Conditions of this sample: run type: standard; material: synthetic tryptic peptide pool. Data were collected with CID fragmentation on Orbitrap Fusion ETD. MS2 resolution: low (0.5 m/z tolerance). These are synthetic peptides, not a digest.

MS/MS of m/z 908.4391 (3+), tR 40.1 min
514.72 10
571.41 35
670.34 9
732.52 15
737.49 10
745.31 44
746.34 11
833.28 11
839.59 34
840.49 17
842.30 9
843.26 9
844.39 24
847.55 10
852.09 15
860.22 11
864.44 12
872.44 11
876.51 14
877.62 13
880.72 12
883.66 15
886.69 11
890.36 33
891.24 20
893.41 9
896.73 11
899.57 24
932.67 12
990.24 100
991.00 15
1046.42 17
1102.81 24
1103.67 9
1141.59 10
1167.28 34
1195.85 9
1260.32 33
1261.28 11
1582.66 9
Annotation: y8+ 745.31; y9+ 860.22; y11+ 1046.42; y16+ 1582.66; b7+ 872.44; b8++ 514.72; b9+ 1141.59; b9++ 571.41; b12++ 732.52; b14++ 839.59; b16++ 932.67; b17++ 990.24; b20++ 1102.81; b21++ 1167.28; b22++ 1195.85; b23++ 1260.32; b24+++ 883.66; y9-H2O+ 842.30; a7+ 844.39; y8+ isotope 746.34
Possible sequences:
1. HYLSEELRLPPQTLEGDPGAEGEEG - 90%
Modified residues: none | Formula: C117H179N31O44 | Theoretical neutral mass: 2722.2722 Da | Precursor error: +8.5 ppm | Bond coverage: 12 of 24 | Specificity: one end was not made by the enzyme | Stretches of unproven order: H1-L7, P10-Q12, T13-L14, E15-G16, P18-A20